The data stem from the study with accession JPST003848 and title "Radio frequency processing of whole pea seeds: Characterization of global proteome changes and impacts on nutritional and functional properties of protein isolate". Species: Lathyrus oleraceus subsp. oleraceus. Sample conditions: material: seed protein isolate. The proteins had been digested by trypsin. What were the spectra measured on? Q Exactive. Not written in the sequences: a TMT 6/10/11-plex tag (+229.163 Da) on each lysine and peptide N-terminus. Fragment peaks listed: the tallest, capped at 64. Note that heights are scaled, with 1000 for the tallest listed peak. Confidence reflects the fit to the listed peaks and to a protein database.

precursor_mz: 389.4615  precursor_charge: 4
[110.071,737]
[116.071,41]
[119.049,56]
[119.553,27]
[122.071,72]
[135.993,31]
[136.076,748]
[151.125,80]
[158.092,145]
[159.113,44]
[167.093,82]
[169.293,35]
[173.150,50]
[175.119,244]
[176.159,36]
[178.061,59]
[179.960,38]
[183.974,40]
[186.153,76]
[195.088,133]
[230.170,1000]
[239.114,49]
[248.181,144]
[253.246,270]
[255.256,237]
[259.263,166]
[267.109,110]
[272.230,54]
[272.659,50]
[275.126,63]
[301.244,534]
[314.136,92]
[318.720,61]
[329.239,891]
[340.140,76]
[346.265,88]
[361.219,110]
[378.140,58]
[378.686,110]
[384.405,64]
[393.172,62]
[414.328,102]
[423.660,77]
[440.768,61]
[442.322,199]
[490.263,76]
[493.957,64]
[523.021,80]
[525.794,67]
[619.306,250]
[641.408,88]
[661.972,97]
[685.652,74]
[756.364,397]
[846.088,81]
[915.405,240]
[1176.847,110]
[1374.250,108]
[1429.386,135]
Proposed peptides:
#1 VIYGHHEESVR (confidence 0.99)
Chemical formula: C66[13C]4H108N19[15N]O20
Theoretical neutral mass: 1553.8153 Da
Error: +1.0 ppm
Explained intensity: 64%
Source protein: mitogen-activated protein kinase kinase (KIW84_076836, A0A9D5A1P2)
Observed mass: 1553.817 Da
Residues the ladder does not order: Y3-H5, S9-V10
Ions assigned:
[110.071,737] = immonium H
[116.071,41] = ?
[119.049,56] = ?
[119.553,27] = ?
[122.071,72] = ?
[135.993,31] = ?
[136.076,748] = immonium Y
[151.125,80] = ?
[158.092,145] = y1-NH3
[159.113,44] = ?
[167.093,82] = int(GH-CO)
[169.293,35] = ?
[173.150,50] = ?
[175.119,244] = y1
[176.159,36] = ?
[178.061,59] = ?
[179.960,38] = ?
[183.974,40] = ?
[186.153,76] = ?
[195.088,133] = int(GH)
[230.170,1000] = cleaved tag
[239.114,49] = int(HE-CO)
[248.181,144] = ?
[253.246,270] = ?
[255.256,237] = ?
[259.263,166] = ?
[267.109,110] = int(HE)
[272.230,54] = ?
[272.659,50] = ?
[275.126,63] = int(HH)
[301.244,534] = a1
[314.136,92] = ?
[318.720,61] = ?
[329.239,891] = b1
[340.140,76] = ?
[346.265,88] = ?
[361.219,110] = y3
[378.140,58] = ?
[378.686,110] = y6^2+
[384.405,64] = ?
[393.172,62] = ?
[414.328,102] = a2
[423.660,77] = ?
[440.768,61] = ?
[442.322,199] = b2
[490.263,76] = y4
[493.957,64] = ?
[523.021,80] = ?
[525.794,67] = ?
[619.306,250] = y5
[641.408,88] = ?
[661.972,97] = ?
[685.652,74] = ?
[756.364,397] = y6
[846.088,81] = ?
[915.405,240] = ?
[1176.847,110] = ?
[1374.250,108] = ?
[1429.386,135] = ?